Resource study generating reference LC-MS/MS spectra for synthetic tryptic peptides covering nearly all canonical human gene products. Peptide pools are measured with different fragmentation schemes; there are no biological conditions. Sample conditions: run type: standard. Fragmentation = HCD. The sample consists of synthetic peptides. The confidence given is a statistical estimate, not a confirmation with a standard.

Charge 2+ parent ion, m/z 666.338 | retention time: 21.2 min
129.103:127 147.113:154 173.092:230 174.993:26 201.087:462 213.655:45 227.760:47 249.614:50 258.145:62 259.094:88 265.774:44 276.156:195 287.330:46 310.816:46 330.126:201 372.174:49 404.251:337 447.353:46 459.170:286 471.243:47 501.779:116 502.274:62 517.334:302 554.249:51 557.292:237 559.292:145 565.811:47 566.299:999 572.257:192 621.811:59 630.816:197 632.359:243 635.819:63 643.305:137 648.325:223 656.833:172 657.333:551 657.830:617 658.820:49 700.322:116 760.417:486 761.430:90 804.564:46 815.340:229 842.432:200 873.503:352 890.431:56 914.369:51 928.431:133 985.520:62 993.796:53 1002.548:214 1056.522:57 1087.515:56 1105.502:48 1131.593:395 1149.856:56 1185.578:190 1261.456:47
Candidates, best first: {"AEEELQDIKEK": "very high"}
PTMs: none
Formula: C56H94N14O23
Share of listed intensity explained: 80%
Backbone bonds with an ion: 10 of 10
Residues whose order the peaks leave open: none
Assignments: 566.30 is y9++, 657.83 is precursor-NH3++, 657.33 is precursor-H2O++, 760.42 is y6, 201.09 is b2, 1131.59 is y9, 873.50 is y7, 404.25 is y3, 517.33 is y4, 459.17 is b4, 632.36 is y5, 557.29 is y9-H2O++, 173.09 is a2, 815.34 is b7, 1002.55 is y8, 330.13 is b3, 630.82 is y10++, 276.16 is y2, 572.26 is b5, 1185.58 is b10, 147.11 is y1, 928.43 is b8, 129.10 is y1-H2O, 501.78 is y8++, 700.32 is b6, 259.09 is int. EE, 985.52 is y8-NH3, 258.15 is y2-H2O, 621.81 is y10-H2O++, 1056.52 is b9, 554.25 is b5-H2O, 372.17 is int. EEL